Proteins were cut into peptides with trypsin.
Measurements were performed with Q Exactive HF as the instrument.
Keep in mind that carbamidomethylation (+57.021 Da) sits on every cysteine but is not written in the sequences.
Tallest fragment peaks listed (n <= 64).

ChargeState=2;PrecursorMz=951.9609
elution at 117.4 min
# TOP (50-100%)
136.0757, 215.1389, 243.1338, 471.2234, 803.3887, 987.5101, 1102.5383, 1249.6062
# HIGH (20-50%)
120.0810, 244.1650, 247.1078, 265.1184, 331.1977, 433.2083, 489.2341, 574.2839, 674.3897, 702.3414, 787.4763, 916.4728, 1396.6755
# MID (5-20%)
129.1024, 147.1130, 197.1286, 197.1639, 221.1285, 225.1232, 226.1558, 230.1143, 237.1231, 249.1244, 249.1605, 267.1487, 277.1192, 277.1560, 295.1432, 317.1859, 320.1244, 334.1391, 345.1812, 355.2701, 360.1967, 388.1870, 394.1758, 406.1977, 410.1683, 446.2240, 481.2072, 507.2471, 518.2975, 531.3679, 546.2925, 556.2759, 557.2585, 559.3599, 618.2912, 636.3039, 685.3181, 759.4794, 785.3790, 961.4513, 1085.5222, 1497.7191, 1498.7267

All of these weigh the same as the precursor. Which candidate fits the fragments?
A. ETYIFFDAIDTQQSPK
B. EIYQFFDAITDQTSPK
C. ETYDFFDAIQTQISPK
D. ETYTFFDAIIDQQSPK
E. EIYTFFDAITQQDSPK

Option E, EIYTFFDAITQQDSPK.

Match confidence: very high, 99%
Peak annotations: immonium F (120.0810), y1-18 (129.1024), immonium Y (136.0757), y1 (147.1130), a2 (215.1389), TF-28 internal (221.1285), b2-18 (225.1232), y2-18 (226.1558), TQ internal (230.1143), YT-28 internal (237.1231), b2 (243.1338), y2 (244.1650), YT-18 internal (247.1078), TF internal (249.1244), IY-28 internal (249.1605), YT internal (265.1184), FF-28 internal (267.1487), IY internal (277.1560), FF internal (295.1432), y3 (331.1977), FDA internal (334.1391), b3-18 (388.1870), b3 (406.1977), FFD internal (410.1683), y4 (446.2240), FFDA internal (481.2072), b4-18 (489.2341), b4 (507.2471), y5-18 (556.2759), y5-17 (557.2585), y5 (574.2839), b5-18 (636.3039), y6-17 (685.3181), y6 (702.3414), y7-18 (785.3790), y7 (803.3887), y8 (916.4728), y9 (987.5101), y10 (1102.5383), y11 (1249.6062), y12 (1396.6755), y13 (1497.7191), y13 isotope (1498.7267)